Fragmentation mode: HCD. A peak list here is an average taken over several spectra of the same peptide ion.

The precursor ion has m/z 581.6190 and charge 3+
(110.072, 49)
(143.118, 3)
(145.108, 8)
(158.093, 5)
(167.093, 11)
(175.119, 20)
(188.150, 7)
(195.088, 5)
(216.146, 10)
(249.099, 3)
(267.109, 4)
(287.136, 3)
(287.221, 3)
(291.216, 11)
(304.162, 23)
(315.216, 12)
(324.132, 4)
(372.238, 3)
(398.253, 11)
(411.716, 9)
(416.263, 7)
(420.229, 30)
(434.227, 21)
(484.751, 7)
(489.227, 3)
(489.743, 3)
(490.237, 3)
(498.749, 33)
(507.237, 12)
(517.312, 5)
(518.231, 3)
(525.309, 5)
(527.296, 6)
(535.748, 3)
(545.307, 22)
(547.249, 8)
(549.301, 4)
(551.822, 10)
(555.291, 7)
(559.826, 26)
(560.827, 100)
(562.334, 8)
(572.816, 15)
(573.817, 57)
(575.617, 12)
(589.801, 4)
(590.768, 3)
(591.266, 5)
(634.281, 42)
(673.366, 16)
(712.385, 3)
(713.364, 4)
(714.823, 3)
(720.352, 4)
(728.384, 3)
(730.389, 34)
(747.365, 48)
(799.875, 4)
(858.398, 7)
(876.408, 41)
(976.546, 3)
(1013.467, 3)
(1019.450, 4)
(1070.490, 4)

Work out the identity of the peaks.
y1 +R (175.119), y2 +E (304.162), y4 +NE (547.249), y5 +S (634.281), y6 +L (747.365), y7 +E (876.408), y8 +H (1013.467), y8²⁺ (507.237), y9 +G (1070.490), y9²⁺ (535.748), y12²⁺ +TEQ (714.823), b1 +[iTRAQ4plex]-A (216.146), b2 +V (315.216), b3 +T (416.263), b4 +E (545.307), b5 +Q (673.366), b6 +G (730.389), b7²⁺ +H (434.227), b8²⁺ +E (498.749), b9²⁺ +L (555.291), b12²⁺ +SNE (720.352), y1-NH3 (158.093), y2-NH3 (287.136), y7-H2O (858.398), y10-H2O²⁺ (590.768), y10-NH3²⁺ (591.266), b3-H2O (398.253), b4-H2O (527.296), b6-NH3 (713.364), b8-H2O²⁺ (489.743), b8-NH3²⁺ (490.237), b10-H2O²⁺ (589.801), a1 (188.150), a2 (287.221), a4 (517.312), parent-H2O³⁺ (575.617), GH-CO internal (167.093), GH internal (195.088), HE-H2O internal (249.099), HE internal (267.109), GHE internal (324.132), immonium H (110.072), intact tag (145.108)

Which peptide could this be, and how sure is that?
[iTRAQ4plex]-AVTEQGHELSNEER
Posterior probability: 99%